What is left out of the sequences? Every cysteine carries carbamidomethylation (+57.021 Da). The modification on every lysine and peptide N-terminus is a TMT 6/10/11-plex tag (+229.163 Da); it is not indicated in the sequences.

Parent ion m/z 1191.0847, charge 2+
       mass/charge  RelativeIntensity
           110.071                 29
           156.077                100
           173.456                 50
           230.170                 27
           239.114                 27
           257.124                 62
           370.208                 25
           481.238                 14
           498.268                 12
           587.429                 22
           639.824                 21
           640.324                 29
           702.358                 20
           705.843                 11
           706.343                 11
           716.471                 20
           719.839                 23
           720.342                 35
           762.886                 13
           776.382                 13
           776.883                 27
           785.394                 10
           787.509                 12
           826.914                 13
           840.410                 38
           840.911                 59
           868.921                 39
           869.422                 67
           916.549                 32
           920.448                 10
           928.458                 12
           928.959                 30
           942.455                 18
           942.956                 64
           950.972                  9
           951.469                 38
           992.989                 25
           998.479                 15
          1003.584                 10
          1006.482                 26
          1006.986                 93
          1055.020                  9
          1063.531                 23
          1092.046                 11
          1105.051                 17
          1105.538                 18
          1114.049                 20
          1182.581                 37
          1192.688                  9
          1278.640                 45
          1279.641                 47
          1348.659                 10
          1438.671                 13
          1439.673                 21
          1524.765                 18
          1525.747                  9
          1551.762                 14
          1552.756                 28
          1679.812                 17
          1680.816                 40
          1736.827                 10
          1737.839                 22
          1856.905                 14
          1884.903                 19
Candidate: KEAESCDCLQGFQLTH (99%)
Chemical formula: C95[13C]8H163N25[15N]2O33S2 | Precursor error: -0.4 ppm | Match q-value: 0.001 | Observed mass: 2380.155 Da
Peak annotations:
110.07: immonium H
156.08: y1
230.17: cleaved tag
239.11: y2-18
257.12: y2
370.21: y3
481.24: y4-17
498.27: y4
587.43: b1
702.36: y6
716.47: b2
719.84: b8^2+
720.34: b8^2+ isotope
776.38: b9^2+
787.51: b3
840.41: b10^2+
840.91: b10^2+ isotope
868.92: b11^2+
869.42: b11^2+ isotope
916.55: b4
942.46: b12^2+
1003.58: b5
1006.48: b13^2+
1182.58: p-17^2+
1278.64: b7
1279.64: b7 isotope
1438.67: b8
1439.67: b8 isotope
1551.76: b9
1679.81: b10
1736.83: b11

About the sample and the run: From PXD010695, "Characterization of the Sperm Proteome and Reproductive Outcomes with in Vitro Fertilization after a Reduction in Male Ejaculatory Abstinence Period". The origin of the sample is Homo sapiens. Conditions of this sample: material: sperm from semen; clinical group: normal. Digestion protease: trypsin. Data were collected with HCD fragmentation on Orbitrap Fusion.